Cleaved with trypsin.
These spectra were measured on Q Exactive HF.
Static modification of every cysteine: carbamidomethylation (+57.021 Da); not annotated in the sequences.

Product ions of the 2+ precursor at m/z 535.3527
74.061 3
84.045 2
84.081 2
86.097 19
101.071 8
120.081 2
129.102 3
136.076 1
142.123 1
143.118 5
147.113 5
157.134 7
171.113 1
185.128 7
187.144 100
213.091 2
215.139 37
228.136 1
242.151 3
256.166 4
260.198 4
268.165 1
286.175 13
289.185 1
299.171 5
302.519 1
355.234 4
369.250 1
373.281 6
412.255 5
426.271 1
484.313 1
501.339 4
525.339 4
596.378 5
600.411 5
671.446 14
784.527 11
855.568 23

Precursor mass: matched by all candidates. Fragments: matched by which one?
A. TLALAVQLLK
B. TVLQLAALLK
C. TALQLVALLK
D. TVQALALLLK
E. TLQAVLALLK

(A)
Match counts for b and y ions: 10 for A, 3 for B, 5 for C, 3 for D and 5 for E.

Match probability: 99%
Peak labels: 74.06 = a(1), 84.05 = imm. Q-NH3, 84.08 = imm. K-NH3, 86.10 = imm. L/I, 101.07 = imm. Q, 129.10 = y(1)-H2O, 143.12 = internal AV-CO, 147.11 = y(1), 157.13 = internal LA-CO, 171.11 = internal AV, 185.13 = internal LA, 187.14 = a(2), 215.14 = b(2), 228.14 = internal VQ, 242.15 = internal QL, 256.17 = internal ALA, 260.20 = y(2), 268.17 = b(3)-H2O, 286.18 = b(3), 299.17 = internal AVQ, 355.23 = internal QLL, 369.25 = internal LALA, 373.28 = y(3), 412.26 = internal LAVQ, 484.31 = y(4)-NH3, 501.34 = y(4), 600.41 = y(5), 671.45 = y(6), 784.53 = y(7), 855.57 = y(8)